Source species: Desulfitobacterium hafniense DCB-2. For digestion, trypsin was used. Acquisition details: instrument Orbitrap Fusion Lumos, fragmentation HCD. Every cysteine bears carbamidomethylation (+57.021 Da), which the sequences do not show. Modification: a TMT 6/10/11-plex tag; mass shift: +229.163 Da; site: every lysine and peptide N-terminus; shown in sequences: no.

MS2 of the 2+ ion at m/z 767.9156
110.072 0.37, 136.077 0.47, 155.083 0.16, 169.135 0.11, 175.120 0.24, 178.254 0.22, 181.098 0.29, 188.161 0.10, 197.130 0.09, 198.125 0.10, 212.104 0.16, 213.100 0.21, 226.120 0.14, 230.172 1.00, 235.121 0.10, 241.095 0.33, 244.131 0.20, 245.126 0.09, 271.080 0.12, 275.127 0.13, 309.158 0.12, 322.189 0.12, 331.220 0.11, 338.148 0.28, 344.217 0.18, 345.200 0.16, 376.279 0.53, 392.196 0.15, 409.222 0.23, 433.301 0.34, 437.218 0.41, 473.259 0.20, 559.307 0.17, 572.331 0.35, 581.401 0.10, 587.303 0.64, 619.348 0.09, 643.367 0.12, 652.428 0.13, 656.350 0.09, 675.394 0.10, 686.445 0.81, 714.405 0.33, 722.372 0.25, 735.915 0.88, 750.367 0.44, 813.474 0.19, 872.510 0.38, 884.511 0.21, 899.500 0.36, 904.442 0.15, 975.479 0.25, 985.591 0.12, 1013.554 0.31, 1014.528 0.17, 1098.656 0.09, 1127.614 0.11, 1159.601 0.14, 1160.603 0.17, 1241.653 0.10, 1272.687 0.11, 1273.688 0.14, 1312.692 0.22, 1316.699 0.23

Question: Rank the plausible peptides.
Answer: NIDAAVAEIM(+15.99)SR
Certainty: 0.99

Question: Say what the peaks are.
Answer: y1 (175.120); tag ion (230.172); y2-NH3 (245.126); b1 (344.217); b3 (572.331); y11-H2O²⁺ (587.303); b4 (643.367); b5 (714.405); prec-CH4SO²⁺ (735.915); b6 (813.474); b7 (884.511); y9-CH4SO (899.500); b8 (1013.554); y10-CH4SO (1014.528); y11-CH4SO (1127.614); b10 (1273.688)

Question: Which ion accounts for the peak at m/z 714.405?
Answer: m/z 714.405, ion b5, the first 5 residues (NIDAA), charge 1+.